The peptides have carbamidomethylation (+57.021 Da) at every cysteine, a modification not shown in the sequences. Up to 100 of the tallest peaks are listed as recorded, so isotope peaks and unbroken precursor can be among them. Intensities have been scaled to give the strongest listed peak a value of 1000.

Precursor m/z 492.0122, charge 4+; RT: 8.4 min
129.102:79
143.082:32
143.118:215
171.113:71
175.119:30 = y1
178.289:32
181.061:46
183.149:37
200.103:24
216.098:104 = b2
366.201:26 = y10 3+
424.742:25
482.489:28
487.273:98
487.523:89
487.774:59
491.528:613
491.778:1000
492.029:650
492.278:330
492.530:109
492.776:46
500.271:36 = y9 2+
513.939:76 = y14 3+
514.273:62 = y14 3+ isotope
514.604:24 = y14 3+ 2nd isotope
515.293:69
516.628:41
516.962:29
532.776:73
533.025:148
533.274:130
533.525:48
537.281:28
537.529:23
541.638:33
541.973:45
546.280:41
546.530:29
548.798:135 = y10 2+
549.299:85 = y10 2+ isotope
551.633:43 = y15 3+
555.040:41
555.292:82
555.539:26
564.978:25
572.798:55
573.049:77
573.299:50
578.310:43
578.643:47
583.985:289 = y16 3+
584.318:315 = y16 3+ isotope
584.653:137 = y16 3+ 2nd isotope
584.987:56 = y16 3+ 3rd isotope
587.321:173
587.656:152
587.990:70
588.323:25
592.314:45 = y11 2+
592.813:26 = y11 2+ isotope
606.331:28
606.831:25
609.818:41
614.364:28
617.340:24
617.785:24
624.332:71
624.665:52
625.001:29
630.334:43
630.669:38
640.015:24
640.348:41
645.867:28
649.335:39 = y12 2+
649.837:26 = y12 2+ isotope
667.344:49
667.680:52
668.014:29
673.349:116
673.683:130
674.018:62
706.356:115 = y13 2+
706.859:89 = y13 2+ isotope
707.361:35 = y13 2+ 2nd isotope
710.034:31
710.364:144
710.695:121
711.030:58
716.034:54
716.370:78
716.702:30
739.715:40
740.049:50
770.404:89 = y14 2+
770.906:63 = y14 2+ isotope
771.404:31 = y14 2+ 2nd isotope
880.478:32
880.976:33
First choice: SQPLKNNSPSEAGRPQVR
How sure: 99%
Could also be: none found
PTMs: none
Bonds covered: 9 of 17
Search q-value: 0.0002
From protein: Spermatogenesis-associated protein 21 (Spata21, Q8BHW6)
Location: 164-181
Protein's organism: Mus musculus
Neutral mass: 1964.020 Da

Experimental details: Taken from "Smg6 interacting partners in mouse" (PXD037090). Sample: Mus musculus. Experimental condition: material: chromatoid body from testis; genotype: control (Smg6 floxed, Ngn3-Cre negative); extract: DDX4 immunoprecipitation (chromatoid body isolation). Protease: trypsin. The peptide ions were fragmented by HCD; the mass spectrometer was LTQ Orbitrap Elite.